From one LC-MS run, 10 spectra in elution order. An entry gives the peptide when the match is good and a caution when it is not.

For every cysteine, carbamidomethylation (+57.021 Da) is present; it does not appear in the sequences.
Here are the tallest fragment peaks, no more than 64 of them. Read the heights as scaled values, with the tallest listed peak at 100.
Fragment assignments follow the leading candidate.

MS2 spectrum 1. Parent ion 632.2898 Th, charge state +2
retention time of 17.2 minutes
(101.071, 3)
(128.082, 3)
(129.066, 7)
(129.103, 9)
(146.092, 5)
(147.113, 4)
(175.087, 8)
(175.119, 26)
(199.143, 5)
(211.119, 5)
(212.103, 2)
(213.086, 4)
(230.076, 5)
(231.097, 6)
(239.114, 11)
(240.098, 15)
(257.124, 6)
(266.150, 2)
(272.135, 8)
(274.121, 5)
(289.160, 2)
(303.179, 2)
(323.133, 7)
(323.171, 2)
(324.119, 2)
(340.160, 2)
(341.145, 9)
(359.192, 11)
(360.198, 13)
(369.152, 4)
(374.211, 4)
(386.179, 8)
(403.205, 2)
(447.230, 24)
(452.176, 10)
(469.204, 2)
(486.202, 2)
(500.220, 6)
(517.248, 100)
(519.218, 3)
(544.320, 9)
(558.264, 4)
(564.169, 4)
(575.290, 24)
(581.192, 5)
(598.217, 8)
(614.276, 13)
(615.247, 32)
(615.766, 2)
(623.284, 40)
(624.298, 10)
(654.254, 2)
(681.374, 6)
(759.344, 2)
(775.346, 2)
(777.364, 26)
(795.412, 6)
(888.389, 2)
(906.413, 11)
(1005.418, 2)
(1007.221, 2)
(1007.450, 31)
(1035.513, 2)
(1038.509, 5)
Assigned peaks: y1 +R 175.12, y2 +Q 303.18, y3 +G 360.20, y4 +S 447.23, y5 +Q 575.29, y6 +W[+15.9949] 777.36, y7 +E 906.41, y8 +T 1007.45, b2 +QQ 257.12, y5-NH3 558.26, y6-H2O 759.34, y7-H2O 888.39, b2-H2O 239.11, b2-NH3 240.10, b3-H2O 340.16, b3-NH3 341.15, b4-H2O 469.20, a1 101.07, precursor-H2O++ 623.28, int(TE-H2O) 213.09, int(TE) 231.10
Interpretation: QQTEW[+15.9949]QSGQR
Reliability: 0.90
Molecular formula: C51H78N18O20
Share of listed intensity explained: 43%
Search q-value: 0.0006
Measured neutral mass: 1262.565 Da
Residues whose order the peaks leave open: none

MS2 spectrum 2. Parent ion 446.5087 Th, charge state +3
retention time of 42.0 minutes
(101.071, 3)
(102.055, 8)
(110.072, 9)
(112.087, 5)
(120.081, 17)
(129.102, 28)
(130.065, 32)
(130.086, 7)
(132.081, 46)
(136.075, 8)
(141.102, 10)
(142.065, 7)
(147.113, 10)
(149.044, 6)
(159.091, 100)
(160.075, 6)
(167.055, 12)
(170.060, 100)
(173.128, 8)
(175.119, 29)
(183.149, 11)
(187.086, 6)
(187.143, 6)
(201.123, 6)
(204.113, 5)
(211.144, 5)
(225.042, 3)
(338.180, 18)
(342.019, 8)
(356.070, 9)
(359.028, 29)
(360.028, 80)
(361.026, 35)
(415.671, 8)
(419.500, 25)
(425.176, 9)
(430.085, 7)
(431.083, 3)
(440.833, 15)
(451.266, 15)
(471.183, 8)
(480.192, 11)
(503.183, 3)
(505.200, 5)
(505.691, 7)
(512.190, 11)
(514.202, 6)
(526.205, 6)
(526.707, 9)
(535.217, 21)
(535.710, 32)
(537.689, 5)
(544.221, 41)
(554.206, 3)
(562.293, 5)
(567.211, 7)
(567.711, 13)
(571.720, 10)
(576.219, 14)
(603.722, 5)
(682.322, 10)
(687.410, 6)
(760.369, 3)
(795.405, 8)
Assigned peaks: y1 +R 175.12, y2 +Y 338.18, y3 +L 451.27, y7++ 512.19, y8++ +Q 576.22, y7-CH4SO++ 480.19, y7-H2O++ 503.18, y8-CH4SO++ 544.22, y8-H2O++ 567.21, y8-NH3++ 567.71, precursor-CH4SO+++ 425.18, precursor-NH3+++ 440.83, imm Q 101.07, imm E 102.06, imm R-NH3 112.09, imm Y 136.08, imm W 159.09
Interpretation: WQEEM[+15.9949]ELYR with a calcium ion in place of two protons (+37.947 Da) (unlocalised)
Reliability: 0.50
Alternative assignments: another sequence or form (0.50)
Measured neutral mass: 1336.504 Da

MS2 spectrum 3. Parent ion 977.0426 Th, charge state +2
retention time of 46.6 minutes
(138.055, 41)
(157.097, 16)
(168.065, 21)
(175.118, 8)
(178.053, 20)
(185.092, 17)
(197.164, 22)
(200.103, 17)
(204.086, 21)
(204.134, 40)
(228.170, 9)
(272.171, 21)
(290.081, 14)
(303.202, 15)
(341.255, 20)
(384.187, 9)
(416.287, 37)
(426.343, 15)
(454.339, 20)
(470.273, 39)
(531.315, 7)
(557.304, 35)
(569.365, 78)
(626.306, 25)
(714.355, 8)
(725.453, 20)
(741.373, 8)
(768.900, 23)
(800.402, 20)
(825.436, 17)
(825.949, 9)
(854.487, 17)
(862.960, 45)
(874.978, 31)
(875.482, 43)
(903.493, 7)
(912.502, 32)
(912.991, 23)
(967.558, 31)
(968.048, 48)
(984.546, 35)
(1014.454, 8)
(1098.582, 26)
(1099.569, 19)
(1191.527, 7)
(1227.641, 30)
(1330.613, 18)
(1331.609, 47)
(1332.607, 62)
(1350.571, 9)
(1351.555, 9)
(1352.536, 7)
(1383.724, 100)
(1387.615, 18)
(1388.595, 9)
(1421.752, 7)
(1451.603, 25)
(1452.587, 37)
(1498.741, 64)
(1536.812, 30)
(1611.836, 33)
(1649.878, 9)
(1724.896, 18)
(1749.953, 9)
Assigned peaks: y2 +GK 204.13, y3 +V 303.20, y4 +L 416.29, y5 +D 531.32, y9 984.55, y10 +N 1098.58, y11 +Q[+0.9840] 1227.64, y13 +GV 1383.72, y14 +D 1498.74, y15 +L 1611.84, y16 +L 1724.90, y16++ 862.96, y17++ +V 912.50, b2 +KV 228.17, b3 +L 341.26, b4 +L 454.34, b5 +D 569.37, b7 +GV 725.45, b8 +Q[+0.9840] 854.49, b13 1421.75, b14 +D 1536.81, b14++ 768.90, b15 +L 1649.88, b15++ 825.44, b16++ +V 874.98, b17++ +G 903.49, y7-NH3 714.36, y14-NH3++ 741.37, a4 426.34, precursor-NH3++ 968.05, int(GV) 157.10, b16++ 13C 875.48
Interpretation: KVLLDGVQ[+0.9840]NPRAEDLVGK as its M+1 isotope
Reliability: 0.55
Alternative assignments: KVLLDGVQN[+0.9840]PRAEDLVGK as its M+1 isotope (0.30)
Measured neutral mass: 1952.071 Da (M+1 peak)

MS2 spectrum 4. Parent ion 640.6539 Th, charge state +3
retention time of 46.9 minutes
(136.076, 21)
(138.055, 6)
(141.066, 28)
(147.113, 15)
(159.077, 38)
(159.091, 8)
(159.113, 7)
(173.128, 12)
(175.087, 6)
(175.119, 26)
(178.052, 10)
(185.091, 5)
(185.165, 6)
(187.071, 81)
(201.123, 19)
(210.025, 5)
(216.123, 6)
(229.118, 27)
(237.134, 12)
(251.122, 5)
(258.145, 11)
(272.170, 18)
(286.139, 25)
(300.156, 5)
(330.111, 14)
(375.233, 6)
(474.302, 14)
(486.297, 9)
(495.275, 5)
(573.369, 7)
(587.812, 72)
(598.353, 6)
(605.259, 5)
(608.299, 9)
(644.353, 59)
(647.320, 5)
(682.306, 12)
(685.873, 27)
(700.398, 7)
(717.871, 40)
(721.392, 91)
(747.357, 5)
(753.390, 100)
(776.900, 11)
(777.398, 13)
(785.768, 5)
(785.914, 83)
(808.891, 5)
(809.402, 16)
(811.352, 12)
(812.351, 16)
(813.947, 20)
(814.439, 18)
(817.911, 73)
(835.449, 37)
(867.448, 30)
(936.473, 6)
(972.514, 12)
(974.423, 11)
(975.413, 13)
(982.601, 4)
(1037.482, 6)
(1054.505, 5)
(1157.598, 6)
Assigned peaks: y1 +R 175.12, y8++ 495.28, y10++ +GQ 587.81, y11++ +L 644.35, y12++ +M[+15.9949] 717.87, y13++ +A 753.39, y14++ +Q[+0.9840] 817.91, y15++ +V 867.45, b2 +GE 187.07, b3 +V 286.14, y8-NH3 972.51, y10-NH3 1157.60, y12-CH4SO++ 685.87, y13-CH4SO++ 721.39, y14-CH4SO++ 785.91, y14-NH3++ 809.40, y15-CH4SO++ 835.45, a2 159.08, a3 258.15, int(EV-CO) 201.12, int(EV) 229.12, int(VQ[+0.9840]A) 300.16
Interpretation: GEVQ[+0.9840]AM[+15.9949]LGQSTEELRVR
Reliability: 0.99
Molecular formula: C78H134N24O30S
Share of listed intensity explained: 68%
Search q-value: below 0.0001
Measured neutral mass: 1918.940 Da
Residues whose order the peaks leave open: G1-E2, G8-Q9, S10-V16

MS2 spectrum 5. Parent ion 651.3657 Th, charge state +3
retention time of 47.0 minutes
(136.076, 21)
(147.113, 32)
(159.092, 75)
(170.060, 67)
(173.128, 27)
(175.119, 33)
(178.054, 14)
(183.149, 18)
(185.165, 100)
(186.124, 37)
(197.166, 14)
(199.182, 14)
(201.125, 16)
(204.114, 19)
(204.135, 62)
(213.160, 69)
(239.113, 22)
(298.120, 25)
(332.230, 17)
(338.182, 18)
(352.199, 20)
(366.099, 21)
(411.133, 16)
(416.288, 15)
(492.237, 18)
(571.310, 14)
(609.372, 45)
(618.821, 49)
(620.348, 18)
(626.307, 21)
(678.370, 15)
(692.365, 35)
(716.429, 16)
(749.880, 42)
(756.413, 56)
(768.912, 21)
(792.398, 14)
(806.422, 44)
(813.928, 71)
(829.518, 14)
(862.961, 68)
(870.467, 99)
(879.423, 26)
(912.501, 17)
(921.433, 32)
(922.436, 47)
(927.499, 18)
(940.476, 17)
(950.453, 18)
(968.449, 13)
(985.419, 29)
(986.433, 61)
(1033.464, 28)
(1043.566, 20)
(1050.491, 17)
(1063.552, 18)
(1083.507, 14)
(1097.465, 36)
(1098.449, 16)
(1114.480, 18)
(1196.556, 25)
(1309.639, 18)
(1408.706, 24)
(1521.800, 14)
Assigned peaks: y1 +K 147.11, y2 +G 204.14, y4 +LV 416.29, y13++ 692.37, y14++ +D 749.88, y15++ +L 806.42, y16++ +L 862.96, y17++ +V 912.50, b14++ 768.91, y2-H2O 186.12, y8-NH3 870.47
Interpretation: KVLLDGVQ[+0.9840]NPRAEDLVGK
Reliability: 0.75
Alternative assignments: KVLLDGVQN[+0.9840]PRAEDLVGK (0.05); another sequence or form (0.20)
Measured neutral mass: 1951.075 Da

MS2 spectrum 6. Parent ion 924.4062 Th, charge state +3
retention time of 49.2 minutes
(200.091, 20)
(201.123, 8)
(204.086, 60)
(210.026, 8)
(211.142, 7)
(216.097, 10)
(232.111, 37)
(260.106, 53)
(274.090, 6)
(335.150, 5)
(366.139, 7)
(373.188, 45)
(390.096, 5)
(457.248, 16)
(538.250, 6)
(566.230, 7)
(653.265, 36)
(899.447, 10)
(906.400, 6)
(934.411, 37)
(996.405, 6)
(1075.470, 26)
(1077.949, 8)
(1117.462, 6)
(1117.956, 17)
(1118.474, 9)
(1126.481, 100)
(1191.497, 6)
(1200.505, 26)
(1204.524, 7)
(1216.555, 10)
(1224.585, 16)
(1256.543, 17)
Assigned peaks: y2 +CR 335.15, y8 1118.47, y17++ 996.41, y18++ +Y 1077.95, y19++ +P 1126.48, y21++ +LF 1256.54, b2 +CV 260.11, b3 +L 373.19, y19-H2O++ 1117.46, y19-NH3++ 1117.96, y20-NH3++ 1191.50, a2 232.11
Interpretation: CVLFPYGGCQGN[+0.9840]GNKFYSEKECR
Reliability: 0.50
Alternative assignments: CVLFPYGGCQ[+0.9840]GNGNKFYSEKECR (0.20); CVLFPYGGCQGNGN[+0.9840]KFYSEKECR (0.20); another sequence or form (0.10)
Measured neutral mass: 2770.197 Da

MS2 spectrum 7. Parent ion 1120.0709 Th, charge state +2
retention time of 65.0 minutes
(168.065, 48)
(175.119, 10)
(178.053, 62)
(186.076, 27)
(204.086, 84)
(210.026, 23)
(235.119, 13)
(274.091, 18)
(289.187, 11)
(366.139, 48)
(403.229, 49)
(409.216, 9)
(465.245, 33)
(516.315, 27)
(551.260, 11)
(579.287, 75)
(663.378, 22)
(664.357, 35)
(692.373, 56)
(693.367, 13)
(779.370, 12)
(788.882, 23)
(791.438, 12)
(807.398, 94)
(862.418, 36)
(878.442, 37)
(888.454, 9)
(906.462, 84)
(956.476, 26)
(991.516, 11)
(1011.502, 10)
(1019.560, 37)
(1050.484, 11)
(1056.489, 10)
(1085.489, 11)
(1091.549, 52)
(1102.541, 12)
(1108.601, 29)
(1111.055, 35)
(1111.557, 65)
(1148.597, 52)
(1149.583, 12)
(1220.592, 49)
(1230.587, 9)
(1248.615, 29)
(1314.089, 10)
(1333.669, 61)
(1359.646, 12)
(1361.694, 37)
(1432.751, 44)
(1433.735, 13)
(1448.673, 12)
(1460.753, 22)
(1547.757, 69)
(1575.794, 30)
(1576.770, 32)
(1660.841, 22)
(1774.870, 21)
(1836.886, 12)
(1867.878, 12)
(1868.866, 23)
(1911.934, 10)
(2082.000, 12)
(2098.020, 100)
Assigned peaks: no assignments
Interpretation: no peptide assigned
Measured neutral mass: 2238.127 Da

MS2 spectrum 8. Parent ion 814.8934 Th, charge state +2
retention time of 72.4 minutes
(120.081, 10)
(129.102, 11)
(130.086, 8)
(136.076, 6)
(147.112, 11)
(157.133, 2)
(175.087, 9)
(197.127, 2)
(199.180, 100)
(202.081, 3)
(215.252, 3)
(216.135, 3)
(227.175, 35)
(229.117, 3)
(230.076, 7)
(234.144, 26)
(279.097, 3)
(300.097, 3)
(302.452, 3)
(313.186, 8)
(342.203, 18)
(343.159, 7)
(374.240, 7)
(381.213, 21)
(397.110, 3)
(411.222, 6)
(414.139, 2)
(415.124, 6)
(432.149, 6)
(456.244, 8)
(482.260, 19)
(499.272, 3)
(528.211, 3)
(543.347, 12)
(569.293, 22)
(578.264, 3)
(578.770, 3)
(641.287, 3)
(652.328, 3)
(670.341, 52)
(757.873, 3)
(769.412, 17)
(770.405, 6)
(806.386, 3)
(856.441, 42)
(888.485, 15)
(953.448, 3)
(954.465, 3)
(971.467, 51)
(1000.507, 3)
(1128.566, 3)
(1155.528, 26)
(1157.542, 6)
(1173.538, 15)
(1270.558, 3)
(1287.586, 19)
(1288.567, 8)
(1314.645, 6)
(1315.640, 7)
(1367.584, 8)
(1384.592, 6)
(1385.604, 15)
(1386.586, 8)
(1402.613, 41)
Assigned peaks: y1 +K 147.11, y2 +S 234.14, y3 +F 381.21, y4 +T 482.26, y5 +S 569.29, y6 +T 670.34, y7 +V 769.41, y8 +S 856.44, y9 +D 971.47, y10 +W[+15.9949] 1173.54, y11 +N 1287.59, y12 +D 1402.61, b2 +LL 227.18, b3 +D 342.20, b4 +N 456.24, y1-H2O 129.10, y1-NH3 130.09, y2-H2O 216.14, y6-H2O 652.33, y10-H2O 1155.53, y10-H2O++ 578.26, y11-NH3 1270.56, y12-H2O 1384.59, b5-NH3 641.29, a2 199.18, precursor-NH3++ 806.39, int(DN-CO) 202.08, int(LD) 229.12, int(DN) 230.08, int(LDN) 343.16, int(DNW[+15.9949]) 432.15, imm F 120.08, y10-H2O++ 13C 578.77
Interpretation: LLDNW[+15.9949]DSVTSTFSK
Reliability: 0.90
Molecular formula: C72H109N17O26
Share of listed intensity explained: 78%
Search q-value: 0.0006
Measured neutral mass: 1627.772 Da
Residues whose order the peaks leave open: none

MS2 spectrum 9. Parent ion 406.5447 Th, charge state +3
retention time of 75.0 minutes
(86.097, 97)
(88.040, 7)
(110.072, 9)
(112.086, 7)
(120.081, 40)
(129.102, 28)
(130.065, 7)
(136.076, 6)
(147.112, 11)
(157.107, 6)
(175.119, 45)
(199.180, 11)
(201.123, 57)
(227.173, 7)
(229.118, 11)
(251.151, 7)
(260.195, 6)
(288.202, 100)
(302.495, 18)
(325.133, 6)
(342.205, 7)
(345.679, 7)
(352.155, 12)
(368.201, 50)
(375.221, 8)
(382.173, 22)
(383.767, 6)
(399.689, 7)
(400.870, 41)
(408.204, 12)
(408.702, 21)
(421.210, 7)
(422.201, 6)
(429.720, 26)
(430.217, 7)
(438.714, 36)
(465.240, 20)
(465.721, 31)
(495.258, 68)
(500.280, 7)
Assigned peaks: y1 +R 175.12, y2 +L 288.20, y6++ 382.17, y7++ +L 438.71, y8++ +L 495.26, y9+++ +L 368.20, b2 +DL 229.12, b3 +L 342.21, y1-H2O 157.11, y5-NH3++ 325.13, a1 88.04, a2 201.12, precursor-NH3+++ 400.87, int(LL-CO) 199.18, int(LL) 227.17, imm L/I 86.10, imm R-NH3 112.09
Interpretation: DLLLPQPDLR plus a calcium ion in place of two protons (+37.947 Da), site not determined
Reliability: 0.90
Measured neutral mass: 1216.612 Da

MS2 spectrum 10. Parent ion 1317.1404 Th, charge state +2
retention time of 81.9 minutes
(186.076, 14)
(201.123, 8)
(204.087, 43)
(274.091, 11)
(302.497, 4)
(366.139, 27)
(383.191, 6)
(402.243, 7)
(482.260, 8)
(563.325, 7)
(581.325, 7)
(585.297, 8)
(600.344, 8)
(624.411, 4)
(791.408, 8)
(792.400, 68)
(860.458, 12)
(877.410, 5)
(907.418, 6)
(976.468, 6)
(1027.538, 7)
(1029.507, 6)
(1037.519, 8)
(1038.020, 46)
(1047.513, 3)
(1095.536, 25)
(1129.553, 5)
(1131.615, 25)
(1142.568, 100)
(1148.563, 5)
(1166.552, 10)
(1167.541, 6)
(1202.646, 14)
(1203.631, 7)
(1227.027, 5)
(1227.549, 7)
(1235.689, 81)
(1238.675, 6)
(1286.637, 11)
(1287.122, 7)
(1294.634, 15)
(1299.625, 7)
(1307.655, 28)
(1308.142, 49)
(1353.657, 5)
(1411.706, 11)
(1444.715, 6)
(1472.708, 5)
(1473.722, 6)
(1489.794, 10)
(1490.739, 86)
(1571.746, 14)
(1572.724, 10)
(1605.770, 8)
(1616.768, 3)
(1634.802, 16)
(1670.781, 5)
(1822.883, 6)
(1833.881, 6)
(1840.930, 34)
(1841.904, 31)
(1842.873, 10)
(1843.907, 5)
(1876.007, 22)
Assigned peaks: no assignments
Interpretation: unidentified
Measured neutral mass: 2632.266 Da

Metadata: Organism of origin: Homo sapiens. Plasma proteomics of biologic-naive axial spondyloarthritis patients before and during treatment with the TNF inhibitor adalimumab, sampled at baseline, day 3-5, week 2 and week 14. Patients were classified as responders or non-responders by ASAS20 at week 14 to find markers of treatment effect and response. Plasma depleted of six abundant proteins (Hu6 affinity cartridge), short SDS-PAGE migration, single band excised, trypsin digestion, label-free LC-MS/MS on Q Exactive HF. The digestion used trypsin. Note that the instrument was Q Exactive HF.